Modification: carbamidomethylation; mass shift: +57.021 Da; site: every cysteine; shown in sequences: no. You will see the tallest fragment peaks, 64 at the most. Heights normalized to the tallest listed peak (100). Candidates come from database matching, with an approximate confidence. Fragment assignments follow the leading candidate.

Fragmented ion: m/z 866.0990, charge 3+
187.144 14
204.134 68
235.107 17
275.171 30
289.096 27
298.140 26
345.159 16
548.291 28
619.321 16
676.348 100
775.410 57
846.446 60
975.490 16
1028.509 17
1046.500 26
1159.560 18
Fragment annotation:
204.134,y2+
275.171,y3+
548.291,y5+
619.321,y6+
676.348,y7+
775.410,y8+
846.446,y9+
975.490,y10+
1046.500,b10+
298.140,b3-H2O+
235.107,int(SF)
289.096,int(GAC)
345.159,int(ACL)
Suggested sequence: LSDGTEKDVTIIDSFEAVGACLAGK (prob. 90%)
Formula: C111H182N28O41S | Calculated monoisotopic mass: 2595.2738 Da | Error: +0.5 ppm | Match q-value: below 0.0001 | Source protein: Dihydroxy-acid dehydratase (ilvD, A0A4Y3QME5) | Neutral mass: 2595.275 Da | Residues whose order the peaks leave open: L1-T10, I11-F15, C21-L22, G24-K25

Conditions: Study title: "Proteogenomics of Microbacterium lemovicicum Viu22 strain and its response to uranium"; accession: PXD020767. Biological source: Microbacterium sp. LEw-1055. Experimental condition: strain: Viu22. Proteolysis was carried out with trypsin. The instrument used was Q Exactive HF.